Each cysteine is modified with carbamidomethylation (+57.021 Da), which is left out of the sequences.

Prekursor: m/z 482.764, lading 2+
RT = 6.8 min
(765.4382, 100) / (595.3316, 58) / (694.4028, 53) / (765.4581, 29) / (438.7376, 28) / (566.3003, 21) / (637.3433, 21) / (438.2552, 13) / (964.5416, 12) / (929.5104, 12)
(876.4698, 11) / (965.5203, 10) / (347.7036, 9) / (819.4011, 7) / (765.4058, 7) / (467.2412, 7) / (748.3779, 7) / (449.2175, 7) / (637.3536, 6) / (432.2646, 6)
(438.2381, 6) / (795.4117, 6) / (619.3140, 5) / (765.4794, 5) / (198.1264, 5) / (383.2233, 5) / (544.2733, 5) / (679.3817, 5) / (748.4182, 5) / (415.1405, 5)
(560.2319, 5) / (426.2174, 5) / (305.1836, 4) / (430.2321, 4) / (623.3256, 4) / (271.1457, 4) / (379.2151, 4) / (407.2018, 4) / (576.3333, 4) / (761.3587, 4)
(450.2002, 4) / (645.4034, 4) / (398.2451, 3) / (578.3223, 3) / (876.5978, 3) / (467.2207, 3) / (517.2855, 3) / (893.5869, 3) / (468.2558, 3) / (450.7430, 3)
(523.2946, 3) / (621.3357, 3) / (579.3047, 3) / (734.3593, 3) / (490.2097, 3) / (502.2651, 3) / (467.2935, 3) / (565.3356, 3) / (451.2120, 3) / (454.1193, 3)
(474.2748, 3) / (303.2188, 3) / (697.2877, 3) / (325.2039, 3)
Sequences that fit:
- AQAVYERK, 98%
Calculated monoisotopic mass: 963.5138 Da
Intensity explained: 50%
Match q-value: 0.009
Observed mass: 963.513 Da
Order taken from the database: A1-Q2, R7-K8
Marked peaks: {"y6": 765.44, "y4": 595.33, "y5": 694.40, "y7-NH3 2+": 438.74, "parent": 964.54, "y7-NH3": 876.47, "y5 2+": 347.70, "y3": 432.26, "y6 2+": 383.22, "y6-NH3": 748.42, "b3": 271.15, "y2": 303.22}

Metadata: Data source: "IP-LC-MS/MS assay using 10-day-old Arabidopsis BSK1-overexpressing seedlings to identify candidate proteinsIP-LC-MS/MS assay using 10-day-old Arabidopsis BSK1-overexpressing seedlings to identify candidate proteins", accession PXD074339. Sample organism: Arabidopsis thaliana. The protease used was trypsin. The mass spectrometer used was timsTOF Pro, with CID as the fragmentation method.